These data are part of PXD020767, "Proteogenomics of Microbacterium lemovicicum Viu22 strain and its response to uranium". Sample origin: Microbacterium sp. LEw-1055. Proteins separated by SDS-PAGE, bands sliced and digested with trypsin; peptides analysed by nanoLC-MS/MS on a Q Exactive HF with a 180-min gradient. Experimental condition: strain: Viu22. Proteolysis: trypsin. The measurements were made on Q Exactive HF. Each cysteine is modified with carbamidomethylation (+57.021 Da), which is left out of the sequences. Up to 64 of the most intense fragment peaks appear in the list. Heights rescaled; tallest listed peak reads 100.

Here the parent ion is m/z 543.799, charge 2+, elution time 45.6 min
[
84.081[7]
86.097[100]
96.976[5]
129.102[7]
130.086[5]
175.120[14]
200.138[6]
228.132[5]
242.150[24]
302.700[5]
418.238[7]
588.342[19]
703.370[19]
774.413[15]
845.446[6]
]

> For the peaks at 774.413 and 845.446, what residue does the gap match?
Delta = 71.033; match: alanine (A) (residue mass 71.037).

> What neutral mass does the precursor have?
1085.583 Da, calculated as (m/z − 1.00728) × 2.

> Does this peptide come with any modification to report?
None to report.

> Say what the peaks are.
mz,ion
175.120,y1
418.238,y4
588.342,y6
703.370,y7
774.413,y8
845.446,y9
242.150,b3
228.132,internal-AVG
86.097,L/I immonium

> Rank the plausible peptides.
GALAADAVGVSR
Confidence: very strong

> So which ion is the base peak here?
The peak at m/z 86.097 belongs to L/I immonium, i.e. the immonium ion of leucine or isoleucine.

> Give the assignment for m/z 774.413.
Ion: y8. m/z: 774.413. Corresponds to the last 8 residues (ADAVGVSR), charge 1+.